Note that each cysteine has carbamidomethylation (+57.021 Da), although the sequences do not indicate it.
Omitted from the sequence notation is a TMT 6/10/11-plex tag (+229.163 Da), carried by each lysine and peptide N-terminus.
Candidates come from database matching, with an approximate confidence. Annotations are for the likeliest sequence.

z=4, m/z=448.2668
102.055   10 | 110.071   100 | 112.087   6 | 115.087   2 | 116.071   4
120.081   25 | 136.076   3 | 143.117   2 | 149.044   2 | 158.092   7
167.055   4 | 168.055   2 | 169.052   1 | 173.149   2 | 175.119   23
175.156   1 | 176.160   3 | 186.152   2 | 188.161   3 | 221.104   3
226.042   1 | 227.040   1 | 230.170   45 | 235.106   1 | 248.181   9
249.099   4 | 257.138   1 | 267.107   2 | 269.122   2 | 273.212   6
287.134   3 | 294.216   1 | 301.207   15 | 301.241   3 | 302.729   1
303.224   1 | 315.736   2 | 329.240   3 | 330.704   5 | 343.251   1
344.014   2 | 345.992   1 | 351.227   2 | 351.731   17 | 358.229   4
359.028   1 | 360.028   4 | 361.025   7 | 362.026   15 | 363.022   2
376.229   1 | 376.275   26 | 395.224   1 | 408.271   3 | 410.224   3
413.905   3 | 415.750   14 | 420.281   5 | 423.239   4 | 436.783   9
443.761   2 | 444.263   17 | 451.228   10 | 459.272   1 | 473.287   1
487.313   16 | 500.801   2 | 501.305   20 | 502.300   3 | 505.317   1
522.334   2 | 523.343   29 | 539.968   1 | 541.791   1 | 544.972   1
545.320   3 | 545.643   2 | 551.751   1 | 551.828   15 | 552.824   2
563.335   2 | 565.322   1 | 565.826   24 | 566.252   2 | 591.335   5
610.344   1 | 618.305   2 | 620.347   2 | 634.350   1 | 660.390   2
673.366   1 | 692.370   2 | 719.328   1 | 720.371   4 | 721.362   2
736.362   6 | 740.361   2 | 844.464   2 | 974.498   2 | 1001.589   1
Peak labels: 110.071 Imm-H; 230.170 tag ion; 523.343 y2; 376.275 y1; 120.081 Imm-F; 565.826 b6 2+; 501.305 b5 2+; 351.731 b2 2+; 451.228 y5-NH3 2+; 102.055 Imm-E; 436.783 b4 2+; 330.704 y3 2+; 423.239 b7 3+; 249.099 int EH-H2O; 408.271 b3 2+; 267.107 int EH; 443.761 parent-H2O 4+; 294.216 b1 2+; 634.350 b7 2+; 1001.589 b5; 395.224 y4 2+
Assignment: KDLGEEHFK
Confidence: near certain
Runners-up: -
Chemical formula: C73[13C]12H135N16[15N]3O22 | Error: +2.1 ppm | Intensity explained: 54% | Backbone bonds with an ion: 8 of 8 | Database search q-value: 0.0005 | From protein: Albumin (ALB, P02769) | Protein positions: 36-44 | Measured neutral mass: 1789.038 Da | Peptide ends: one end was not made by the enzyme | Order taken from the database: none

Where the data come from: The origin of the sample is Bos taurus. Recorded for this sample: strain: Holstein; material: blood plasma. The proteins had been digested by trypsin. Which instrument? Q Exactive Plus.